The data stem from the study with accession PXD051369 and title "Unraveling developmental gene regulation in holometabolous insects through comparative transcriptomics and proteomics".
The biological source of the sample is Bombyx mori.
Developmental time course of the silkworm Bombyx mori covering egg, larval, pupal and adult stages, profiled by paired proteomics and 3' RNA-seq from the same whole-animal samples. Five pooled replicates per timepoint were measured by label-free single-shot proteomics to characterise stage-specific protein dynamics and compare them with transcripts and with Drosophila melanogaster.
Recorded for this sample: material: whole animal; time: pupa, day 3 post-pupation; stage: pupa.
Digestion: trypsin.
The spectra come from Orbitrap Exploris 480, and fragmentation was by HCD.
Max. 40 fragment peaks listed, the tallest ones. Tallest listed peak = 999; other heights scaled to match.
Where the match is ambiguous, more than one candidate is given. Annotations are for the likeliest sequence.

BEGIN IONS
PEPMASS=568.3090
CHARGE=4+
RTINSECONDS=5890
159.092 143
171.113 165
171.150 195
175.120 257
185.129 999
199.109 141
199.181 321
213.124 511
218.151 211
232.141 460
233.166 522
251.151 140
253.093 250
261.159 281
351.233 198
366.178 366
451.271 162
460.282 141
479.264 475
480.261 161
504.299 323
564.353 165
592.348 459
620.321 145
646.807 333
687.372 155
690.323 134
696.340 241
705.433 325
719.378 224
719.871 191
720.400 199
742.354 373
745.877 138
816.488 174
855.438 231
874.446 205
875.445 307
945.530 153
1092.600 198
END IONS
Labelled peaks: 218.151 is y2 | 460.282 is y4 | 351.233 is y6++ | 816.488 is y7 | 945.530 is y8 | 1092.600 is y9 | 620.321 is y10++ | 719.378 is y12++ | 479.264 is b4 | 592.348 is b5 | 705.433 is b6 | 687.372 is y12-CH4SO++ | 199.181 is a2 | 451.271 is a4 | 564.353 is a5 | 366.178 is internal LDH
Match: LLDHILQPTM[+15.9949]FEDIKEIAK [0.99]
Molecular formula: C103H168N24O31S
Calculated mass: 2269.2028 Da
Mass error: +1.8 ppm
Matched intensity: 36%
Bond coverage: 11 of 18
Measured neutral mass: 2269.207 Da